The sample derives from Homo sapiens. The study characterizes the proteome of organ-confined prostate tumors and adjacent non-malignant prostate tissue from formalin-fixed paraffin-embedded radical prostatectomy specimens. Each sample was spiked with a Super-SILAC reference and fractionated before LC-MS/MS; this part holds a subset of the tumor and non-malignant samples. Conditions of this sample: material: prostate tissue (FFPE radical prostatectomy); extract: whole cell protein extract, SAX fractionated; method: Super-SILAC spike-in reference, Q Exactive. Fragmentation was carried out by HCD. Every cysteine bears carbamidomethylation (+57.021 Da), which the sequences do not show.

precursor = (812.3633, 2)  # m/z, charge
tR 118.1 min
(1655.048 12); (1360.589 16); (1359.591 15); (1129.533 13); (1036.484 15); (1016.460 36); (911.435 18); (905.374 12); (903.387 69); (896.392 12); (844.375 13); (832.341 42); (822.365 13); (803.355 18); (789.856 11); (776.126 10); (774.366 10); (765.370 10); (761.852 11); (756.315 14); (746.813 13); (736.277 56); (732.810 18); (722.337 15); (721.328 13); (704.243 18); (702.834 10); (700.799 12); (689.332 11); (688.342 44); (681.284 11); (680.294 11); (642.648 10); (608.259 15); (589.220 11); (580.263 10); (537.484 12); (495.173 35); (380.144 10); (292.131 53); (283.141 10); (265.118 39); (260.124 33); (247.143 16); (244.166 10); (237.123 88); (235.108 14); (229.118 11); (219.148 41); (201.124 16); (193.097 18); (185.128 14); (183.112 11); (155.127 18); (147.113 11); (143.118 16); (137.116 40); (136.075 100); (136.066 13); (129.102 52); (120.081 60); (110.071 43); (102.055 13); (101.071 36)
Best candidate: TYDDLLAKDCHCI
ID confidence: confident, 99%
Mass error: +3.2 ppm; From protein: Growth/differentiation factor 15 (GDF15, Q99988); Residues whose order the peaks leave open: T1-Y2, C10-H11
Annotation: 292.13 y2, 589.22 y4, 704.24 y5, 832.34 y6, 903.39 y7, 1016.46 y8, 1129.53 y9, 1359.59 y11, 680.29 y11++, 265.12 b2, 380.14 b3, 495.17 b4, 608.26 b5, 721.33 b6, 746.81 b12++, 774.37 b7-H2O, 237.12 a2, 580.26 a5, 803.36 precursor-H2O++, 185.13 int. LA, 201.12 int. DL-CO, 229.12 int. DL, 110.07 imm H, 136.08 imm Y, 1360.59 y11 iso1